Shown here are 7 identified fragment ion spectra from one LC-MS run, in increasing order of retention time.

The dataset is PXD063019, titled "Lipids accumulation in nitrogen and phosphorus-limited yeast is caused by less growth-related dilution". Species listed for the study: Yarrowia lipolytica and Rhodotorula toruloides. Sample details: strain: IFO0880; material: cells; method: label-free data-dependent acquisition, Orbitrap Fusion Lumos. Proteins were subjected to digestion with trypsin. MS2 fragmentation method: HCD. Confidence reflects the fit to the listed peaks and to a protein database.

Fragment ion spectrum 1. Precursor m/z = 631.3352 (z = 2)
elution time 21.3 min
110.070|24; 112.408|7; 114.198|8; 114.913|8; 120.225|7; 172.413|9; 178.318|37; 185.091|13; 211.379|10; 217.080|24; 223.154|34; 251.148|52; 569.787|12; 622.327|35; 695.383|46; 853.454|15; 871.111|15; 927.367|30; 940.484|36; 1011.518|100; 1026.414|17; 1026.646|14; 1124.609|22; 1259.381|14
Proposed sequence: HLASSAPPATPGR [probable]
Peaks accounted for: 110.07 = imm. H, 223.15 = a2, 251.15 = b2, 622.33 = parent-H2O++, 695.38 = y7, 853.45 = y9, 940.48 = y10, 1011.52 = y11, 1124.61 = y12

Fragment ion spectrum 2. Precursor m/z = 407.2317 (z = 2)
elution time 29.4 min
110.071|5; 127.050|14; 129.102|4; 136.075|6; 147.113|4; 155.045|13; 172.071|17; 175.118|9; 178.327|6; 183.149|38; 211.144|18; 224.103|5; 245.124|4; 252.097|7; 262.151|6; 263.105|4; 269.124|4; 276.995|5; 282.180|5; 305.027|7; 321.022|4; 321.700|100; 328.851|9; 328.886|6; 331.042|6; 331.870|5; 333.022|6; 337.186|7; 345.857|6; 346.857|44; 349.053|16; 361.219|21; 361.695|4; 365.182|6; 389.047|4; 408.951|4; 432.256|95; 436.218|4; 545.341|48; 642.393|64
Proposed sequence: GNPLAVSR [confident]
Peaks accounted for: 155.05 = b2-NH3, 172.07 = b2, 175.12 = y1, 183.15 = internal PL-CO, 211.14 = internal PL, 245.12 = y2-NH3, 252.10 = b3-NH3, 262.15 = y2, 269.12 = b3, 282.18 = internal PLA, 321.70 = y6++, 361.22 = y3, 365.18 = b4-NH3, 432.26 = y4, 436.22 = b5-NH3, 545.34 = y5, 642.39 = y6

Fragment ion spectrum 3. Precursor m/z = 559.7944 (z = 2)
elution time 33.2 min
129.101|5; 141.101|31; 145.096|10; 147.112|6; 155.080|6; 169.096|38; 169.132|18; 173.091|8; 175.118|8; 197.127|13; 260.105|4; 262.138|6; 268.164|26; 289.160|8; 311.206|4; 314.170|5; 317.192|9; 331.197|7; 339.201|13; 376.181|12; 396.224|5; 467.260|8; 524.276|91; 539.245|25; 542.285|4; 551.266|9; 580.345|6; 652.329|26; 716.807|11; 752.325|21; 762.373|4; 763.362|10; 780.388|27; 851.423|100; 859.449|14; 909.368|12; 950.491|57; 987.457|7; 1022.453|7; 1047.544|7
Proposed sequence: APVAQIYNDK [confident]
Peaks accounted for: 129.10 = y1-H2O, 141.10 = a2, 147.11 = y1, 169.10 = b2, 169.13 = internal PV-CO, 197.13 = internal PV, 262.14 = y2, 268.16 = b3, 311.21 = a4, 339.20 = b4, 376.18 = y3, 396.22 = internal PVAQ, 467.26 = b5, 524.28 = y9++, 539.25 = y4, 580.35 = b6, 652.33 = y5, 762.37 = y6-H2O, 763.36 = y6-NH3, 780.39 = y6, 851.42 = y7, 950.49 = y8, 1047.54 = y9

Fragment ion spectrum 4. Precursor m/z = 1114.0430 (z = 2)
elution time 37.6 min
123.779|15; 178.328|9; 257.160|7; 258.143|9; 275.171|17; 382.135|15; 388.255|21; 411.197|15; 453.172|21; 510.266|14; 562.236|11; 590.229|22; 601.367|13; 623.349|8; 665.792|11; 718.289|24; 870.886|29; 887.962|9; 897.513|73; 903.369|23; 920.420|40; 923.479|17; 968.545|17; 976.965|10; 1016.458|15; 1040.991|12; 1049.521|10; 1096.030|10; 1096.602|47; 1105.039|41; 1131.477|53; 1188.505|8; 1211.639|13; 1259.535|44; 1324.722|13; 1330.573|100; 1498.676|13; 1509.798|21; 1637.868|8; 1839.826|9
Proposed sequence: [+42.0106]-SHDAHQGQLDGAAPAQNVIQK [confident]
Peaks accounted for: 257.16 = y2-H2O, 258.14 = y2-NH3, 275.17 = y2, 382.14 = b3, 388.26 = y3, 411.20 = internal PAQN, 453.17 = b4, 510.27 = internal PAQNV, 562.24 = a5, 590.23 = b5, 601.37 = y5, 623.35 = internal PAQNVI, 665.79 = b13++, 718.29 = b6, 870.89 = b17++, 887.96 = y17++, 897.51 = y8, 903.37 = b8, 920.42 = b18++, 923.48 = y18++, 968.55 = y9, 976.97 = b19++, 1016.46 = b9, 1040.99 = b20++, 1049.52 = y20++, 1096.60 = y11, 1105.04 = parent-H2O++, 1131.48 = b10, 1188.51 = b11, 1211.64 = y12, 1259.54 = b12, 1324.72 = y13, 1330.57 = b13, 1498.68 = b15, 1509.80 = y15, 1637.87 = y16, 1839.83 = b18

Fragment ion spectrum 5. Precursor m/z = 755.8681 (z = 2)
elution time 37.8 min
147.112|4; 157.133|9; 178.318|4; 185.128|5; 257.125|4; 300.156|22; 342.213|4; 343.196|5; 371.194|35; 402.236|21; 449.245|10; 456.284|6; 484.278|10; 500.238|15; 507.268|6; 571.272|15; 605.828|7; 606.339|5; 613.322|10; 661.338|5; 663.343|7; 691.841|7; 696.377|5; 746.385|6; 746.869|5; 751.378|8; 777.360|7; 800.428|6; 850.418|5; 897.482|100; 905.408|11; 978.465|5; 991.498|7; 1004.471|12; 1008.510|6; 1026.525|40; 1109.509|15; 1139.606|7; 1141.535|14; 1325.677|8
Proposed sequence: GAAGIHVEDQMPGTK [confident]
Peaks accounted for: 147.11 = y1, 257.13 = b4, 402.24 = y4, 507.27 = b6, 571.27 = y10++, 606.34 = b7, 661.34 = y6, 691.84 = y13++, 746.87 = parent-H2O++, 850.42 = b9, 905.41 = y8, 978.47 = b10, 1004.47 = y9, 1109.51 = b11, 1141.54 = y10

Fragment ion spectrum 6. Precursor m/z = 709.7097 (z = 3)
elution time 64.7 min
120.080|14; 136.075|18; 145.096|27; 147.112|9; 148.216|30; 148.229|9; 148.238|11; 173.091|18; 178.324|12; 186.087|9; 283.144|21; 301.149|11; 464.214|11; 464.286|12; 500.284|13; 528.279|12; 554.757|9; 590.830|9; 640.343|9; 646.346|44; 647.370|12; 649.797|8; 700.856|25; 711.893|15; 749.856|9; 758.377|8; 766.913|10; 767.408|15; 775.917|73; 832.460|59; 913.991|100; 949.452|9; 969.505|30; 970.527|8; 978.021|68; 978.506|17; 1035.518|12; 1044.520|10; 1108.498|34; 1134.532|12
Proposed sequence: TAQYIQEIVNIDRDHLAK [probable]
Peaks accounted for: 136.08 = imm. Y, 145.10 = a2, 147.11 = y1, 173.09 = b2, 283.14 = b3-H2O, 301.15 = b3, 464.21 = b4, 590.83 = y10++, 647.37 = y11++, 711.89 = y12++, 766.91 = y13-H2O++, 767.41 = y13-NH3++, 775.92 = y13++, 832.46 = y14++, 913.99 = y15++, 969.51 = y16-NH3++, 978.02 = y16++

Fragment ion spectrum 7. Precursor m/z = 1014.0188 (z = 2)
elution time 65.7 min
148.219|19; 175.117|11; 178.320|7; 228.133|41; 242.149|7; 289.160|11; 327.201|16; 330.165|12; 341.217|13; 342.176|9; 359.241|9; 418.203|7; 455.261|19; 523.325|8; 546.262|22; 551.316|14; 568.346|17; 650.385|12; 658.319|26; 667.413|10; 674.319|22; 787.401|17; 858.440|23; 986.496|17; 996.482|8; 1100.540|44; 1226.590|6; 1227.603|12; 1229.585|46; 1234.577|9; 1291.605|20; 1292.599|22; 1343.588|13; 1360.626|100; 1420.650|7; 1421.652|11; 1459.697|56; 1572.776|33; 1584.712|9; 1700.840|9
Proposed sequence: LNVQLVMENQALQQENR [confident]
Peaks accounted for: 175.12 = y1, 228.13 = b2, 242.15 = internal QL, 289.16 = y2, 327.20 = b3, 341.22 = internal VQL, 342.18 = internal NVQ, 418.20 = y3, 455.26 = b4, 546.26 = y4, 551.32 = b5-NH3, 568.35 = b5, 650.39 = b6-NH3, 667.41 = b6, 674.32 = y5, 787.40 = y6, 858.44 = y7, 986.50 = y8, 1100.54 = y9, 1229.59 = y10, 1343.59 = y11-NH3, 1360.63 = y11, 1459.70 = y12, 1572.78 = y13, 1700.84 = y14